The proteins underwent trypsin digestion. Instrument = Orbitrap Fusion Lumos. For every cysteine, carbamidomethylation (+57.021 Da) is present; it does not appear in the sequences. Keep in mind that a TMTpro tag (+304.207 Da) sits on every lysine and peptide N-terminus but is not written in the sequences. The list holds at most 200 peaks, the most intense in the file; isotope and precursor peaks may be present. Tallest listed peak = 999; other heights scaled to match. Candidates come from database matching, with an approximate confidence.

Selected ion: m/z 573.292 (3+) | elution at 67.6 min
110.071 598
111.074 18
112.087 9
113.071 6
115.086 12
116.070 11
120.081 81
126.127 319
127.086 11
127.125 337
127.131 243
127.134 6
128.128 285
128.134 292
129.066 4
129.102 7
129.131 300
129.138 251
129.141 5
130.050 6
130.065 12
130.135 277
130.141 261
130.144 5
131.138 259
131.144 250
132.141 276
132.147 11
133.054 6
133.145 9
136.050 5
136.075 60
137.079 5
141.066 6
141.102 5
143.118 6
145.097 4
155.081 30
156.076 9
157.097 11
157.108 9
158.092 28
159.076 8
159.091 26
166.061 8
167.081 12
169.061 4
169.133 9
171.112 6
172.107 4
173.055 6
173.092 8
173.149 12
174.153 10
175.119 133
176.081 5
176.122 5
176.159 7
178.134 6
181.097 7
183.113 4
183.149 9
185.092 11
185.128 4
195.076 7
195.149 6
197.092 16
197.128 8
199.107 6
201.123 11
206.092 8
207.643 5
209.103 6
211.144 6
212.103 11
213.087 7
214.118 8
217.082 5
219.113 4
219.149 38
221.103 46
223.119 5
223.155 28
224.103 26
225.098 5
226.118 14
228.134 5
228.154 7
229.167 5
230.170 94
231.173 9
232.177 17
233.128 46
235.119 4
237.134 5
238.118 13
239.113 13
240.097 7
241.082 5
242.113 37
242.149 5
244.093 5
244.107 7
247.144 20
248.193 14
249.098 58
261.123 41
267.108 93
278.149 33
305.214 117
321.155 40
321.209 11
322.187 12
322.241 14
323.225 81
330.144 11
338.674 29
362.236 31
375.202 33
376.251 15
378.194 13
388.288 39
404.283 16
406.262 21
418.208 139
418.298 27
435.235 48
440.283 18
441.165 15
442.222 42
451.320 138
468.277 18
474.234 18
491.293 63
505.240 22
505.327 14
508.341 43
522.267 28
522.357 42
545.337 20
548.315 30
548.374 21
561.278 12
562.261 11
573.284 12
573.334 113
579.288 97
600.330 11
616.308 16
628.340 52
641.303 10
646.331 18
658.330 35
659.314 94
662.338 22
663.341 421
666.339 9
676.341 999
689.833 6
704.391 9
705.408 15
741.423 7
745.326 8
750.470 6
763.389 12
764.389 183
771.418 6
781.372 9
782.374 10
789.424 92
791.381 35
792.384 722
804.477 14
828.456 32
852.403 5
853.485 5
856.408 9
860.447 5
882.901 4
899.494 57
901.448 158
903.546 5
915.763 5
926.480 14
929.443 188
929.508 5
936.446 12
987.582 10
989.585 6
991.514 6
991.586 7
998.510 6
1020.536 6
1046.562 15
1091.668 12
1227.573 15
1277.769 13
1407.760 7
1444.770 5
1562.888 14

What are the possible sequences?
WGDEHIPGSPYR - 99%

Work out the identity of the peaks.
| m/z | ion |
|---|---|
| 175.119 | y1 +R |
| 435.235 | y3 +PY |
| 522.267 | y4 +S |
| 579.288 | y5 +G |
| 676.341 | y6 +P |
| 338.674 | y6++ |
| 789.424 | y7 +I |
| 926.480 | y8 +H |
| 1227.573 | y11 +GDE |
| 491.293 | b1 +W |
| 548.315 | b2 +G |
| 663.341 | b3 +D |
| 792.384 | b4 +E |
| 929.443 | b5 +H |
| 157.108 | y1-H2O |
| 158.092 | y1-NH3 |
| 321.155 | y2-NH3 |
| 418.208 | y3-NH3 |
| 505.240 | y4-NH3 |
| 561.278 | y5-H2O |
| 562.261 | y5-NH3 |
| 658.330 | y6-H2O |
| 659.314 | y6-NH3 |
| 771.418 | y7-H2O |
| 764.389 | a4 |
| 901.448 | a5 |
| 127.086 | int(PG-CO) |
| 155.081 | int(PG) |
| 157.097 | int(SP-CO) |
| 167.081 | int(SP-H2O) |
| 173.055 | int(GD) |
| 183.149 | int(IP-CO) |
| 185.092 | int(SP) |
| 211.144 | int(IP) |
| 224.103 | int(PGS-H2O) |
| 233.128 | int(PY-CO) |
| 239.113 | int(EH-CO) |
| 242.113 | int(PGS) |
| 249.098 | int(EH-H2O) |
| 261.123 | int(PY) |
| 267.108 | int(EH) |
| 110.071 | H immonium |
| 112.087 | R-NH3 immonium |
| 136.075 | Y immonium |
| 159.091 | W immonium |
| 305.214 | intact tag |
| 126.127 | tag reporter |
| 127.125 | tag reporter |
| 127.131 | tag reporter |
| 127.134 | tag reporter |
| 128.128 | tag reporter |
| 128.134 | tag reporter |
| 129.131 | tag reporter |
| 129.138 | tag reporter |
| 129.141 | tag reporter |
| 130.135 | tag reporter |
| 130.141 | tag reporter |
| 130.144 | tag reporter |
| 131.138 | tag reporter |
| 131.144 | tag reporter |
| 132.141 | tag reporter |
| 132.147 | tag reporter |
| 133.145 | tag reporter |
| 111.074 | H immonium isotope |
| 137.079 | Y immonium isotope |
| 176.122 | y1 isotope |

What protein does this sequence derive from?
Filamin-A (Flna, Q8BTM8), residues 2632 to 2643.

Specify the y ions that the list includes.
y1, y3, y4, y5, y6, y7, y8 and y11.